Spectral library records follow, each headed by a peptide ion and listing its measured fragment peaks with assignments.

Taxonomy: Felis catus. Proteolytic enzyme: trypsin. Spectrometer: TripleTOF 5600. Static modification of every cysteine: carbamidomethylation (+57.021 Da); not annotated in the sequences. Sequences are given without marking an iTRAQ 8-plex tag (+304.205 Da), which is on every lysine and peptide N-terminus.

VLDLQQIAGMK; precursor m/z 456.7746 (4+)
101.074 89
104.056 89 imm M
129.069 92
139.089 68
141.096 76
143.106 125
145.106 136
146.096 34
147.113 75
149.119 56
157.135 33
161.075 39
185.130 39
196.147 51
197.132 63
201.125 133
201.185 222
203.186 123
205.191 123
211.116 43
214.157 67
219.197 157
221.196 83
223.203 70
229.120 166
239.116 62
240.100 102
242.152 150
257.127 91
296.165 35
296.198 30
304.227 52
305.210 211 intact tag
305.215 202
325.191 40
328.185 29
342.208 30
352.200 31
353.185 93
357.177 61 DLQ internal
370.214 54
376.269 31
376.287 92 a_1
403.274 42
404.280 848 b_1
450.317 32
451.316 647 y_1
470.266 30
517.339 51
517.364 119 b_2
517.382 52
582.347 67 y_2
631.380 30
632.391 999 b_3
639.378 274 y_3
710.403 160 y_4
710.439 33
711.424 43
745.466 175 b_4
823.490 35 y_5
873.503 64
873.539 73 b_5
1001.565 66
1001.609 47 b_6
P(correct): 99%

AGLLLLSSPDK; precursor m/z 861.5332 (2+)
139.087 39
141.094 51
143.099 31
143.107 83
145.102 62
145.110 49
147.110 37
175.119 34
201.183 180
203.184 61
205.190 68
219.194 138
221.192 54
223.201 52
233.129 31
281.115 30
288.202 113
305.207 103
376.249 165 b_1
389.179 33
418.285 40
418.303 45
420.240 101
433.267 110 b_2
451.314 300 y_1
518.339 30
518.366 87 a_3
546.328 87
546.350 159 b_3
546.370 96
631.437 39
659.419 143
659.443 190 b_4
663.390 91 y_3
663.417 69
750.432 65 y_4
764.478 30
772.503 124
772.525 144 b_5
772.553 46
837.449 87 y_5
837.476 84
848.421 43
885.583 51
885.616 114 b_6
950.528 42
950.556 52 y_6
954.639 39 b_7-H2O
972.653 37 b_7
1063.614 32 y_7
1090.552 39
1176.708 41 y_8
1271.757 46 b_10
1271.796 33 y_9-H2O
1305.774 32
1346.821 38 y_10
1417.789 70
1417.855 132
1417.889 80
1417.927 43
1420.788 42
1722.055 999 prec
1722.987 166
2585.240 42
P(correct): 99%